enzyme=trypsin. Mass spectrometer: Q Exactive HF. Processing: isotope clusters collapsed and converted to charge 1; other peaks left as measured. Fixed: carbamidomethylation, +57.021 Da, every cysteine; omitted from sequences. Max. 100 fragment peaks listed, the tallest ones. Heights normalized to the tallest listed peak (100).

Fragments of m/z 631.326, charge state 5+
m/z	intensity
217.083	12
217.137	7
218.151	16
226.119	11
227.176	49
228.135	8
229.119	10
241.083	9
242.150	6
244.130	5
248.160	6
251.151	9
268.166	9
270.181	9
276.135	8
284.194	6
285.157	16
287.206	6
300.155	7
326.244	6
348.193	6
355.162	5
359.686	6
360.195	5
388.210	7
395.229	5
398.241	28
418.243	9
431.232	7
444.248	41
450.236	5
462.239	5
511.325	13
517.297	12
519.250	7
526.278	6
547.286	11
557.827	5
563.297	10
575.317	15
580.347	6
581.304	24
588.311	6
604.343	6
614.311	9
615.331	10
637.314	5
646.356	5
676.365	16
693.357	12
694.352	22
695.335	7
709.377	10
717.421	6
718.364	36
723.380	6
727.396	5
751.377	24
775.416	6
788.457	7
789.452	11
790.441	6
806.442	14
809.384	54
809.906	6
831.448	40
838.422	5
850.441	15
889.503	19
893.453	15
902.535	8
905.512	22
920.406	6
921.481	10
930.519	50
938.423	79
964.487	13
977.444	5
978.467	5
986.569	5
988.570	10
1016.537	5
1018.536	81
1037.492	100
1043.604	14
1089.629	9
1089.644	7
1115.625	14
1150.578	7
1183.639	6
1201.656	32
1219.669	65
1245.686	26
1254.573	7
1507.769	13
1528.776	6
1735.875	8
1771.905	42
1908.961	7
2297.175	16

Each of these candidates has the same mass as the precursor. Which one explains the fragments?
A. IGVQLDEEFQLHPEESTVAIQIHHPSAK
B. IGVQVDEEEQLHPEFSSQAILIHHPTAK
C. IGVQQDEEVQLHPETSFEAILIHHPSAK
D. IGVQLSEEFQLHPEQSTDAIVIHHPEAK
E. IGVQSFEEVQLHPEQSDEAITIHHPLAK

It's D: IGVQLSEEFQLHPEQSTDAIVIHHPEAK.

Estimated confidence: 0.99
Ions assigned: 218.151 is y2, 444.248 is y4, 581.304 is y5, 718.364 is y6, 359.686 is y6²⁺, 831.448 is y7, 930.519 is y8, 1043.604 is y9, 557.827 is y10²⁺, 615.331 is y11²⁺, 709.377 is y13²⁺, 1771.905 is y16, 1908.961 is y17, 2297.175 is y20, 270.181 is b3, 398.241 is b4, 511.325 is b5, 727.396 is b7, 1735.875 is b15, 563.297 is y5-H2O, 1528.776 is y14-NH3, 580.347 is b6-H2O, 838.422 is b8-H2O, 285.157 is GVQ internal, 300.155 is DAI internal, 326.244 is IVI internal, 355.162 is PEQ internal, 388.210 is IHH internal, 526.278 is FQLH internal